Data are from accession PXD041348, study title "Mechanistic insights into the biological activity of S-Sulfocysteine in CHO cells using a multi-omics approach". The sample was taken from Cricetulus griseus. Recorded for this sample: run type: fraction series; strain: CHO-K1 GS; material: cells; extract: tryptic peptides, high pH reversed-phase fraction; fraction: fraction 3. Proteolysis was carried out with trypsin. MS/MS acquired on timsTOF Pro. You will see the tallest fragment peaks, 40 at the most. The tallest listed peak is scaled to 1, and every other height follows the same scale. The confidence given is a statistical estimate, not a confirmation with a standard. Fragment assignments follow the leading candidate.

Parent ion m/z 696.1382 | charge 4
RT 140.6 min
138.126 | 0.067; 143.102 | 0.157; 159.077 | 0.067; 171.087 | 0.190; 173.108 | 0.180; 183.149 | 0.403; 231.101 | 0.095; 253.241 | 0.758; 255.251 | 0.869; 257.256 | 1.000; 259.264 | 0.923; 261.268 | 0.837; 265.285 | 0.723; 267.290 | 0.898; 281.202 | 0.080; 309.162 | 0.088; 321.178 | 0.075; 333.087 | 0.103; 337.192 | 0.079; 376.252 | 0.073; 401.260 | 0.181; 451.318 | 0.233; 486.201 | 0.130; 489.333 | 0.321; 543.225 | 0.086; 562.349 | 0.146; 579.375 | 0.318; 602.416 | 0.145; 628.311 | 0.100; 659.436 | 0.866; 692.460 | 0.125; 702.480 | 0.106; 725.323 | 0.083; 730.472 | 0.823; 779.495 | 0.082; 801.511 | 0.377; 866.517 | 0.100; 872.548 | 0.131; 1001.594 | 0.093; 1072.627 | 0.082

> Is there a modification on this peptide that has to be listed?
Yes, a TMTpro tag on the N-terminus, carbamidomethylation on C12 and a TMTpro tag on K22.

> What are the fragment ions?
- y1, 451.318
- y2, 579.375
- y3, 692.460
- y4, 779.495
- y5, 866.517
- b1, 376.252
- b2, 489.333
- b3, 602.416
- b4, 659.436
- b5, 730.472
- b6, 801.511
- b7, 872.548
- b8, 1001.594
- b9, 1072.627
- y2-NH3, 562.349
- a5, 702.480
- internal-C[Carbamidomethyl]DG, 333.087
- internal-PLC[Carbamidomethyl]D, 486.201

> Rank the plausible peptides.
1) [TMTpro]-AILGAAAEAPLC[Carbamidomethyl]DGLSTSSLQK[TMTpro] [99%]

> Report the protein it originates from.
Liprin-beta-1 isoform X1 (Ppfibp1, A0A9J7H8G1), residues 417 to 438; it is shared, with other genes numbering 1.